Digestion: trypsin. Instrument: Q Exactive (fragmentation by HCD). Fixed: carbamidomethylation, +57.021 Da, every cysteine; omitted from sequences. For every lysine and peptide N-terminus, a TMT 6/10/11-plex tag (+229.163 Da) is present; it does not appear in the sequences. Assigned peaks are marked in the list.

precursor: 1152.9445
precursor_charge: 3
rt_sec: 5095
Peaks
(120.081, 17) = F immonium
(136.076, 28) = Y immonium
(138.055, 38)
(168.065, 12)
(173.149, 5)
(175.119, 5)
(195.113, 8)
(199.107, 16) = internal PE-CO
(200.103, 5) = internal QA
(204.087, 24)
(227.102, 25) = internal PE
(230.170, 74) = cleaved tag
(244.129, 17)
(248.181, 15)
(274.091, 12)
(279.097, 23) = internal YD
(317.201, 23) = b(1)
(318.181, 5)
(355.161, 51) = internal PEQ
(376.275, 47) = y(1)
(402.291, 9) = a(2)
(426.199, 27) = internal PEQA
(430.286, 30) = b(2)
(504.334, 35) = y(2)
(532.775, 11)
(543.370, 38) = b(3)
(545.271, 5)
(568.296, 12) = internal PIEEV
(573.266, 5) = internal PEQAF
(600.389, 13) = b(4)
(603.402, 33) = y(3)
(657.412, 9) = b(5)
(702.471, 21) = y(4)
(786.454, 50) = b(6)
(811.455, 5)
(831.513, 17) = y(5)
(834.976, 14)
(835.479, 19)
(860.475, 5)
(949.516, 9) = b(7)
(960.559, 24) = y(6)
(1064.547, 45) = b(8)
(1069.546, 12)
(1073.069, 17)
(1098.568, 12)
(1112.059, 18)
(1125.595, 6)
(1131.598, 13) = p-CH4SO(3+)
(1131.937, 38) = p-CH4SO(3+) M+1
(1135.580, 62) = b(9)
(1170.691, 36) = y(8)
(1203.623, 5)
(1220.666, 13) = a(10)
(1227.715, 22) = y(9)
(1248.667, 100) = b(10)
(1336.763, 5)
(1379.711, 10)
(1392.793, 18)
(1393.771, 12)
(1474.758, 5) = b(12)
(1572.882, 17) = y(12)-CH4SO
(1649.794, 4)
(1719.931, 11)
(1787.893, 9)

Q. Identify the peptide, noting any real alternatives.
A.
1. SILGGEYDALPEQAFYM[+15.9949]VGPIEEVVQK [very high]

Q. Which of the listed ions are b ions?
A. b1, b2, b3, b4, b5, b6, b7, b8, b9, b10 and b12.